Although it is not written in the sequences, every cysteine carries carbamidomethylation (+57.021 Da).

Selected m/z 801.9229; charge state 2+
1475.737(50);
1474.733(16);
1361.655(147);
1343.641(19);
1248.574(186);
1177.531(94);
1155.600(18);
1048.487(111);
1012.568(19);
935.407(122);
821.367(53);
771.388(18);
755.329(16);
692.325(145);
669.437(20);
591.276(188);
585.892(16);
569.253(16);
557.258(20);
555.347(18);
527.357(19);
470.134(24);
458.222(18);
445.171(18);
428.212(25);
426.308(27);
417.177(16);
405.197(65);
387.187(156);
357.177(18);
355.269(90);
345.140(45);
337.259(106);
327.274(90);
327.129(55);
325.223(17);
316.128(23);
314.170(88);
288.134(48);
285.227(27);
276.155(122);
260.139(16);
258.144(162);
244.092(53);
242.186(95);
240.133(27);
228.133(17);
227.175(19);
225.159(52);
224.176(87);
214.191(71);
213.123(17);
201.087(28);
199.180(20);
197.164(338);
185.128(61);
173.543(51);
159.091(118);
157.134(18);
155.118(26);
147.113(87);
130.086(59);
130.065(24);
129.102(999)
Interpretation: KIIAELNETWEEK, 75%; alternatively KLIAELNETWEEK, 25%
Neutral mass: 1601.831 Da
Explained peaks (top candidate): 129.102 -> y1-H2O, 130.086 -> y1-NH3, 147.113 -> y1, 157.134 -> internal-IA-CO, 159.091 -> Imm-W, 185.128 -> internal-IA, 199.180 -> internal-II-CO, 201.087 -> internal-AE, 214.191 -> a2, 224.176 -> b2-H2O, 225.159 -> b2-NH3, 227.175 -> internal-II, 228.133 -> internal-LN, 242.186 -> b2, 244.092 -> internal-NE, 258.144 -> y2-H2O, 260.139 -> internal-TW-CO, 276.155 -> y2, 288.134 -> internal-TW, 314.170 -> internal-IAE, 316.128 -> internal-WE, 327.129 -> internal-NET-H2O, 327.274 -> a3, 337.259 -> b3-H2O, 345.140 -> internal-NET, 355.269 -> b3, 357.177 -> internal-ELN, 387.187 -> y3-H2O, 405.197 -> y3, 417.177 -> internal-ETW, 426.308 -> b4, 428.212 -> internal-AELN, 445.171 -> internal-WEE, 458.222 -> internal-LNET, 527.357 -> a5, 555.347 -> b5, 591.276 -> y4, 692.325 -> y5, 821.367 -> y6, 935.407 -> y7, 1012.568 -> b9, 1048.487 -> y8, 1177.531 -> y9, 1248.574 -> y10, 1343.641 -> y11-H2O, 1361.655 -> y11, 1474.733 -> y12

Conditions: Organism(s): Homo sapiens. Recorded for this sample: material: purified recombinant KIF1C-GFP with PTPN21 FERM domain; treatment: PTPN21 FERM domain; salt: 150 mM NaCl. Digestion of the proteins employed trypsin. The peptides were measured on Orbitrap Fusion.